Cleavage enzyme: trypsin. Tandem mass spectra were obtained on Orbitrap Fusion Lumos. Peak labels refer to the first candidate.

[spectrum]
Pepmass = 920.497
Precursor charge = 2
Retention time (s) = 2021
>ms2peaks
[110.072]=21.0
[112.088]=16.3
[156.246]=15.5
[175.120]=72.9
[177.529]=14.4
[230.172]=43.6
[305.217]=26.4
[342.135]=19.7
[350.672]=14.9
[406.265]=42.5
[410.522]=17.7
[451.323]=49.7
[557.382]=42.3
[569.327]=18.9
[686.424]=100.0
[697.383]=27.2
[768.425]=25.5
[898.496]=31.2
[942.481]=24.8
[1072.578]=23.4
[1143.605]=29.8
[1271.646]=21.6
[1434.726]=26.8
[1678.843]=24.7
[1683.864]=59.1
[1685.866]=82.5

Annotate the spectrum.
[(175.120, "y1"), (557.382, "y5"), (686.424, "y6"), (898.496, "y8"), (1072.578, "y10"), (1143.605, "y11"), (1271.646, "y12"), (1434.726, "y13"), (406.265, "b1"), (569.327, "b2"), (697.383, "b3"), (768.425, "b4"), (942.481, "b6"), (112.088, "immonium R-NH3"), (305.217, "tag ion")]

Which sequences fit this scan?
[TMTpro]-TYQASSPDEVALVR (0.99)

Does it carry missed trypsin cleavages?
It has none.

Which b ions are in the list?
b1, b2, b3, b4 and b6.